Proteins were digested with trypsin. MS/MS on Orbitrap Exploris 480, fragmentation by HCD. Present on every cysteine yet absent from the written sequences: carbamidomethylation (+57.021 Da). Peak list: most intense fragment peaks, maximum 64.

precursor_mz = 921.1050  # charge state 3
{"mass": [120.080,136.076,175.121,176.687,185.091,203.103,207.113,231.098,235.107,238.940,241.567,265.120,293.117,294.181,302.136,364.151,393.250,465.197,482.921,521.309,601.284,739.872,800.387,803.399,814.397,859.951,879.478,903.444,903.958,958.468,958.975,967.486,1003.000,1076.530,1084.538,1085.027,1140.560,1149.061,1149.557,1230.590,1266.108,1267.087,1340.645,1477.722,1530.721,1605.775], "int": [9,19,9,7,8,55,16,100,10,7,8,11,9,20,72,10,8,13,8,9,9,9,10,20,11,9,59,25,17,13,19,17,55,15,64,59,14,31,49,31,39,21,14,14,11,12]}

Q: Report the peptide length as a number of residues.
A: It has 24 residues.

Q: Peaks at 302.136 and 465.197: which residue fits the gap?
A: Peak-to-peak difference 163.061; matches tyrosine (Y), residue mass 163.063.

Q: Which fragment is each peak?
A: {"Imm-F": 120.08, "Imm-Y": 136.08, "a2": 203.10, "AY-28 internal": 207.11, "b2": 231.10, "AY internal": 235.11, "y2": 294.18, "b3": 302.14, "EAY internal": 364.15, "y3": 393.25, "b4": 465.20, "y4": 521.31, "y14(2+)": 803.40, "y15(2+)": 859.95, "y7": 879.48, "y16(2+)": 903.44, "y17-18(2+)": 958.47, "y17-17(2+)": 958.98, "y17(2+)": 967.49, "y18(2+)": 1003.00, "y19(2+)": 1084.54, "y20-17(2+)": 1140.56, "y20(2+)": 1149.06, "y20(2+) 13C": 1149.56, "y21(2+)": 1230.59, "y22(2+)": 1266.11, "y11": 1340.65, "y12": 1477.72, "y14": 1605.78}

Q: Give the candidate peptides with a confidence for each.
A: TEAYEYAQSLGAHTCSLPNFQVFK [0.99]

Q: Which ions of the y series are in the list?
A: y2, y3, y4, y7, y11, y12, y14, y15, y16, y17, y18, y19, y20, y21 and y22.

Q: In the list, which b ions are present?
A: b2, b3 and b4.

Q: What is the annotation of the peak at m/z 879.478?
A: Ion: y7. m/z: 879.478. Corresponds to the last 7 residues (PNFQVFK), charge 1+.